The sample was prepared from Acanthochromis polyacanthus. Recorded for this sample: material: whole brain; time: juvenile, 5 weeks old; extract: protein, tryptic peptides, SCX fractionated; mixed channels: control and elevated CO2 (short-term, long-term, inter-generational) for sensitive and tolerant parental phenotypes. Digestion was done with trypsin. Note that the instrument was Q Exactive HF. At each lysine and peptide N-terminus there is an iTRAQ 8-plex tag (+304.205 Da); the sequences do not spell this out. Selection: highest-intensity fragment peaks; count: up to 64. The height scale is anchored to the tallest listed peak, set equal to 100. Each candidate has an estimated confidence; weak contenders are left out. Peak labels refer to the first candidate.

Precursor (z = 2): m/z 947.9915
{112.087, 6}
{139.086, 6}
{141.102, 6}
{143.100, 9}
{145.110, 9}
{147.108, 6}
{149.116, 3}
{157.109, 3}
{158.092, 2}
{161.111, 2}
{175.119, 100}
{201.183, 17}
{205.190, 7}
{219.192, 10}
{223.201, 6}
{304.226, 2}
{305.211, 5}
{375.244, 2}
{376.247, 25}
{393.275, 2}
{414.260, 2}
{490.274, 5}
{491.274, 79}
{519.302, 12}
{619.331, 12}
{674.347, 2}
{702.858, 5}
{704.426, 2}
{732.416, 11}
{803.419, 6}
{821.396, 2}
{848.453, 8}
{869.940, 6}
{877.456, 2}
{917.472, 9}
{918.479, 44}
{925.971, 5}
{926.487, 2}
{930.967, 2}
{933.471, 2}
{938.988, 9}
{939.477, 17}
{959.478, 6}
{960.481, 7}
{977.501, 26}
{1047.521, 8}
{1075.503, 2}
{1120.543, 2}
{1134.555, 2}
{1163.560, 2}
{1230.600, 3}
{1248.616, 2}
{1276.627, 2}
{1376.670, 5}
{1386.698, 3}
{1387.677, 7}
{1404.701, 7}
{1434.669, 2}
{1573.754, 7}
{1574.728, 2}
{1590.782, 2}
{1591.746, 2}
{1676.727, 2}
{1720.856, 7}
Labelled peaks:
y1 +R	175.119
y4 +STR	519.302
y7 +SLE	848.453
y8 +E	977.501
y10 +AD	1163.560
y12 +QI	1404.701
y12^2+	702.858
b1 +A	376.247
b2 +D	491.274
b3 +Q	619.331
b4 +I	732.416
b6 +AD	918.479
b7 +E	1047.521
b8 +S	1134.555
b10 +LE	1376.670
b13 +STR	1720.856
y1-H2O	157.109
y1-NH3	158.092
y3-H2O	414.260
y8-H2O	959.478
y8-NH3	960.481
y9-NH3	1075.503
y12-H2O	1386.698
y12-NH3	1387.677
b9-NH3	1230.600
parent-H2O^2+	938.988
parent-NH3^2+	939.477
imm(R-NH3)	112.087
tag ion	305.211
Match: ADQIADESLESTRR
Estimated probability: 50%
Other possibilities: ADQLADESLESTRR (prob. 50%)
Precursor neutral mass: 1893.968 Da